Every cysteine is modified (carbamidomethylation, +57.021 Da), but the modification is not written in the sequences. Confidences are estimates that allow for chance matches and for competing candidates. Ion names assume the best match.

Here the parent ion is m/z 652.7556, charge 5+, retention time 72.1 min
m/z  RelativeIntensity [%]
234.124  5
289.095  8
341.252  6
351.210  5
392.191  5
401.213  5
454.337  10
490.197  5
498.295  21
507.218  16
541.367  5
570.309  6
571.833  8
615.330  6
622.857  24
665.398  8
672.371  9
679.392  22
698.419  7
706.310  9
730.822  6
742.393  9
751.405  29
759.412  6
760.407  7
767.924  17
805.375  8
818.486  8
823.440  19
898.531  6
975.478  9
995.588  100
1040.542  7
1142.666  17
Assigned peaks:
mz,ion
698.419,y(6)
898.531,y(8) +SL
995.588,y(9) +P
498.295,y(9)++
1142.666,y(10) +F
571.833,y(10)++
672.371,y(12)++ +SN
751.405,y(14)++ +SA
341.252,b(3) +KLV
454.337,b(4) +L
541.367,b(5) +S
622.857,b(11)++
679.392,b(12)++ +L
759.412,b(13)++ +C
823.440,b(14)++ +Q
742.393,y(14)-H2O++
289.095,internal CQ
401.213,internal SANK
Proposed peptide: KLVLSANKFENLCQISASNFPSLTHLSIK - probable, 90%
Molecular formula: C146H239N39O43S
Theoretical neutral mass: 3258.7435 Da
Error: -0.6 ppm
Intensity explained: 71%
Cleavages seen: 13 of 28
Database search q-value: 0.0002

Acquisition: The sample was prepared from Mus musculus. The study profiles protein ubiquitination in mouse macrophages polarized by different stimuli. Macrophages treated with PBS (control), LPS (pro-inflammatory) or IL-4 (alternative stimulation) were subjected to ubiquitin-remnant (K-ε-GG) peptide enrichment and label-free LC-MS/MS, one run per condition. Urea lysis, DTT reduction, iodoacetamide alkylation, trypsin digestion, C18 desalting, K-ε-GG antibody enrichment (PTMScan); nanoLC on 30 cm C18 column, Q Exactive Plus data-dependent top 10, positive mode. Recorded for this sample: material: macrophages; treatment: interleukin-4; extract: K-ε-GG ubiquitin remnant peptide enrichment. The protease used was trypsin. Acquired with HCD fragmentation.